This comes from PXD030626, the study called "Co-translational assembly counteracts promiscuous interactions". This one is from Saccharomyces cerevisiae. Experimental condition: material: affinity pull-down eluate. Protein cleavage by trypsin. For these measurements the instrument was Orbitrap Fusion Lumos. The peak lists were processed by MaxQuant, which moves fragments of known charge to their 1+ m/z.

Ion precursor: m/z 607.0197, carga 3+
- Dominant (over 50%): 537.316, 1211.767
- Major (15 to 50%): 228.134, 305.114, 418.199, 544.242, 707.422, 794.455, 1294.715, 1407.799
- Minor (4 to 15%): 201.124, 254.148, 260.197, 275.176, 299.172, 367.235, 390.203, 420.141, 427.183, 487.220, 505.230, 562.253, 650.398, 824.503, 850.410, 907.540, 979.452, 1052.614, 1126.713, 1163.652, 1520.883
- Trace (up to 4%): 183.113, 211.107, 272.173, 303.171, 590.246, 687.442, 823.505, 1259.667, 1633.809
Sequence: LNALLNQDIHAVASVLK
Probability: 0.99
Other candidates: none found
Modifications: none
Chemical formula: C81H139N23O24
Precursor error: +0.5 ppm
Matched intensity: 19%
Bonds covered: 8 of 16
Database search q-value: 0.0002
From protein: Rho-type GTPase-activating protein 2 (RGA2, Q06407)
Protein's organism: Saccharomyces cerevisiae
Measured neutral mass: 1818.037 Da
Peak labels:
mz,ion
260.197,y2
687.442,y7
824.503,y8
1052.614,y10
1294.715,y12
1407.799,y13
1520.883,y14
228.134,b2
299.172,b3
1163.652,y11-17
211.107,b2-17